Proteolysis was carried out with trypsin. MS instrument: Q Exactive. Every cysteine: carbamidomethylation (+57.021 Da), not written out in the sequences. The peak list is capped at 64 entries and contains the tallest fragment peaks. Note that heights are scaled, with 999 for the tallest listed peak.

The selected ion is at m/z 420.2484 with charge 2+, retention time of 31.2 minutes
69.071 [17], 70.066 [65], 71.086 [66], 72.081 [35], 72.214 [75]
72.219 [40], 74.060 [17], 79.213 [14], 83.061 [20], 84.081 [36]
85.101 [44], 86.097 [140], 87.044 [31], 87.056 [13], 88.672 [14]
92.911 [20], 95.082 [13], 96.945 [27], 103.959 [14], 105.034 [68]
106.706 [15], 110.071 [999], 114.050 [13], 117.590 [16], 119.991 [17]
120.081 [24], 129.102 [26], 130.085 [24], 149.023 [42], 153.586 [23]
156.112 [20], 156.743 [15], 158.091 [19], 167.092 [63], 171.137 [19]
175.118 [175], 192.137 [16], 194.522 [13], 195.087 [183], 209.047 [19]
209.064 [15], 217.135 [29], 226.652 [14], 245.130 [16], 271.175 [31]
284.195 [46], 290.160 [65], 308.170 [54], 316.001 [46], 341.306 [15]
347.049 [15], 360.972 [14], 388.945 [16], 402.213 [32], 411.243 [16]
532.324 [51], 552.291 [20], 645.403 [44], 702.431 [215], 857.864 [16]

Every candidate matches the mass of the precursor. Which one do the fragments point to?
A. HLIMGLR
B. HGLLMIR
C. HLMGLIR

Answer B: HGLLMIR. Per candidate, the matched b and y ions number 3 for A, 7 for B and 3 for C.

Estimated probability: 99%
Fragment assignments: immonium L/I 86.097 | immonium H 110.071 | y1-NH3 158.091 | a2 167.092 | y1 175.118 | b2 195.087 | int. LM-CO 217.135 | int. LM 245.130 | y2-NH3 271.175 | int. GLL 284.195 | b3-H2O 290.160 | b3 308.170 | y3-NH3 402.213 | precursor-H2O++ 411.243 | y4 532.324 | b5 552.291 | y5 645.403 | y6 702.431